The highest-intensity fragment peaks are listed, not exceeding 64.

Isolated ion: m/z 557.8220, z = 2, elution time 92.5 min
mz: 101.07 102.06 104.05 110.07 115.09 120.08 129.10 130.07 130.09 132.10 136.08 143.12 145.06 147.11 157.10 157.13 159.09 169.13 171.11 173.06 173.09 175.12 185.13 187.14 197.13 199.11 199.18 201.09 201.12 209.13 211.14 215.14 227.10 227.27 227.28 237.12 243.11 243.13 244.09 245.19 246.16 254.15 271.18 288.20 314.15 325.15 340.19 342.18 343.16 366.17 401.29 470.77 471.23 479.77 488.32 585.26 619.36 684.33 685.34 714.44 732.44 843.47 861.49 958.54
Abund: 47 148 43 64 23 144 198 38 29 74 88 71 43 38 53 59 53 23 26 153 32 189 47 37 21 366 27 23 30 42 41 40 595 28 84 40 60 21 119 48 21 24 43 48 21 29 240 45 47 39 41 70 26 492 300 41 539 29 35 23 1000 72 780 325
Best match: [Carbamyl]-LPELMSLLR
Est. probability: 85%
Alternatives: something else 15%
Formula: C49H87N13O14S; Calculated monoisotopic mass: 1113.6216 Da; Precursor error: +7.0 ppm; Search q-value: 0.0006; Order not fixed by the main ion series: none
Annotated peaks: 732.44: y6, 861.49: y7, 227.10: int(PE), 619.36: y5, 479.77: y8++, 199.11: int(PE-CO), 958.54: y8, 488.32: y4, 340.19: int(PEL), 129.10: a1, 175.12: y1, 102.06: immonium E, 843.47: y7-H2O, 470.77: y8-H2O++, 157.10: b1, 288.20: y2, 104.05: immonium M, 271.18: y2-NH3, 401.29: y3, 215.14: int(EL-CO), 201.12: int(SL), 471.23: int(PELM), 254.15: b2, 714.44: y6-H2O, 243.13: int(EL)

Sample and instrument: Digestion: trypsin. Fragmentation method: HCD.